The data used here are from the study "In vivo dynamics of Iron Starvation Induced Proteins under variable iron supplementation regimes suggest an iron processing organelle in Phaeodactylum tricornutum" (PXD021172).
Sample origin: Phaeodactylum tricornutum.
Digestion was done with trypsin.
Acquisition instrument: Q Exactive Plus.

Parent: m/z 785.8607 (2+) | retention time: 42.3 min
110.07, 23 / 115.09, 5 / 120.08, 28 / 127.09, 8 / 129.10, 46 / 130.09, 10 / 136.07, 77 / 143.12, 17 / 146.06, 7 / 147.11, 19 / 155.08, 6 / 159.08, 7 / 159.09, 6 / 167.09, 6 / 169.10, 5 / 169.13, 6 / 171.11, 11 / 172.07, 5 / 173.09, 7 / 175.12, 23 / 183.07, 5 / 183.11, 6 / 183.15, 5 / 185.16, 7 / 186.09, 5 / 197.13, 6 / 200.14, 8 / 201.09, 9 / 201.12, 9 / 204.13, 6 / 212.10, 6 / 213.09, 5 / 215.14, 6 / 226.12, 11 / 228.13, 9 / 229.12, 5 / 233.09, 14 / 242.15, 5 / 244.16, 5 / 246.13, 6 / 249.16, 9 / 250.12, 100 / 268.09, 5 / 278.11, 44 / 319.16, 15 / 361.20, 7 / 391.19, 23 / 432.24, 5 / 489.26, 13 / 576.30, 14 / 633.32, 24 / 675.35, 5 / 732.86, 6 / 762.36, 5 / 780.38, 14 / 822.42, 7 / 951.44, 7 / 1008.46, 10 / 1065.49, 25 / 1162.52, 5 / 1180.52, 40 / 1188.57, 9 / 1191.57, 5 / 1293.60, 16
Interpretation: NYIDGGGNFGSGLD(+57.02)K
ID confidence: 75%
Labelled peaks:
110.07, 23 ? / 115.09, 5 ? / 120.08, 28 immonium F / 127.09, 8 ? / 129.10, 46 y1-18 / 130.09, 10 y1-17 / 136.07, 77 immonium Y / 143.12, 17 int. GL-28 / 146.06, 7 ? / 147.11, 19 y1 / 155.08, 6 ? / 159.08, 7 ? / 159.09, 6 ? / 167.09, 6 ? / 169.10, 5 ? / 169.13, 6 ? / 171.11, 11 int. GL / 172.07, 5 int. GN / 173.09, 7 ? / 175.12, 23 ? / 183.07, 5 ? / 183.11, 6 ? / 183.15, 5 ? / 185.16, 7 ? / 186.09, 5 ? / 197.13, 6 ? / 200.14, 8 ? / 201.09, 9 ? / 201.12, 9 int. ID-28 / 204.13, 6 ? / 212.10, 6 ? / 213.09, 5 ? / 215.14, 6 ? / 226.12, 11 ? / 228.13, 9 ? / 229.12, 5 int. ID / 233.09, 14 ? / 242.15, 5 ? / 244.16, 5 ? / 246.13, 6 ? / 249.16, 9 ? / 250.12, 100 a2 / 268.09, 5 ? / 278.11, 44 b2 / 319.16, 15 y2 / 361.20, 7 ? / 391.19, 23 b3 / 432.24, 5 y3 / 489.26, 13 y4 / 576.30, 14 y5 / 633.32, 24 y6 / 675.35, 5 ? / 732.86, 6 ? / 762.36, 5 y7-18 / 780.38, 14 y7 / 822.42, 7 ? / 951.44, 7 y9 / 1008.46, 10 y10 / 1065.49, 25 y11 / 1162.52, 5 ? / 1180.52, 40 y12 / 1188.57, 9 ? / 1191.57, 5 ? / 1293.60, 16 y13